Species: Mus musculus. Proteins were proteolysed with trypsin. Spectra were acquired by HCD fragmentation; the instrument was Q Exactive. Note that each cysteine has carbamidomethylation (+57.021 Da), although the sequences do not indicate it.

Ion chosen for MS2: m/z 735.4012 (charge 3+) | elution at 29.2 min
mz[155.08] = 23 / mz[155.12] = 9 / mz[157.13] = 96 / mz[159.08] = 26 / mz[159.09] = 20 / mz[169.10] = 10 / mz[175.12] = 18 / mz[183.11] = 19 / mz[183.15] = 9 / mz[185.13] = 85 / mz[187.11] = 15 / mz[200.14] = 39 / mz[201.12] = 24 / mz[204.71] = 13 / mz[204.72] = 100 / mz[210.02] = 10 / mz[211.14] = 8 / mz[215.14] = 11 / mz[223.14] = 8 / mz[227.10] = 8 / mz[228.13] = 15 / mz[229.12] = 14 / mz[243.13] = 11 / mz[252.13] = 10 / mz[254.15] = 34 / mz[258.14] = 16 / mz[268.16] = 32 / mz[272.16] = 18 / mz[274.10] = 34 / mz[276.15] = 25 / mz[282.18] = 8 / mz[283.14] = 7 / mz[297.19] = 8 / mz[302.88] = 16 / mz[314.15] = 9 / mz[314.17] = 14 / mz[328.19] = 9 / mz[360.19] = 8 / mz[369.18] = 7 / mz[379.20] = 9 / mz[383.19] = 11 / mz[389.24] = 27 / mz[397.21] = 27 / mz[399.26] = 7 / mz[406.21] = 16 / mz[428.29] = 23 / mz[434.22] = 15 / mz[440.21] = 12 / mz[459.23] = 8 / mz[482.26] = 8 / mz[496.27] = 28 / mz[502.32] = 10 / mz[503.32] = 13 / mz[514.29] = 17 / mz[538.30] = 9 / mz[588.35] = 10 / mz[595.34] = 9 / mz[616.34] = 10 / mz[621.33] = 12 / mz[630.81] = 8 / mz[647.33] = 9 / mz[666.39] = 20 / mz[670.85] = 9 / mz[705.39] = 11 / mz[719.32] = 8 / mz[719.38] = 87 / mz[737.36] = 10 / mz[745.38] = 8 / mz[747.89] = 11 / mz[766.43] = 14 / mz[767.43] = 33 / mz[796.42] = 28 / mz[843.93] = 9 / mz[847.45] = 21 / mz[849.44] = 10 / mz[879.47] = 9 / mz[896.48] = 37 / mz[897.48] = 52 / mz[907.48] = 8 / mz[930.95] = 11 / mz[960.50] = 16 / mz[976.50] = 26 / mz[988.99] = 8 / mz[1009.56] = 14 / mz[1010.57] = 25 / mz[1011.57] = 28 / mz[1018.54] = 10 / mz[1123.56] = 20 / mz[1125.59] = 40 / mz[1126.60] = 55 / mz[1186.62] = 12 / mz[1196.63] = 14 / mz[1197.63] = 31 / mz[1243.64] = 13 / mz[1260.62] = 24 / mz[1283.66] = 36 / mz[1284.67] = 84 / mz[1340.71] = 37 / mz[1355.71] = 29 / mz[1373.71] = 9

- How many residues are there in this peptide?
  Peptide length = 22 residues.

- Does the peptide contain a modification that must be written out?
  No modifications to list.

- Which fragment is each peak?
  169.10 is b2-18, 187.11 is b2, 252.13 is internal PGP, 254.15 is internal VPG, 258.14 is y2-18, 268.16 is b3-18, 276.15 is y2, 328.19 is internal VLD, 369.18 is internal DVPG, 397.21 is internal GPIE, 399.26 is b4, 406.21 is internal PGPPG, 434.22 is y4, 496.27 is b5-18, 514.29 is b5, 595.34 is b6-18, 647.33 is y6, 670.85 is y13^2+, 719.38 is y14^2+, 747.89 is y15^2+, 767.43 is b8, 796.42 is y16^2+, 847.45 is y8, 976.50 is y9, 1186.62 is y11, 1243.64 is y12, 1340.71 is y13

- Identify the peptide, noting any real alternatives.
  VSVLDVPGPPGPIEISNVSAEK
Assignment confidence: 0.99
Runners-up: none

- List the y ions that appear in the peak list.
  y2, y4, y6, y8, y9, y11, y12, y13, y14, y15 and y16.

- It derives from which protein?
  Titin (Ttn, A2ASS6), residues 22256 to 22277.

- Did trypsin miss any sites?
  The peptide contains none.

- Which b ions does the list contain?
  b2, b4, b5 and b8.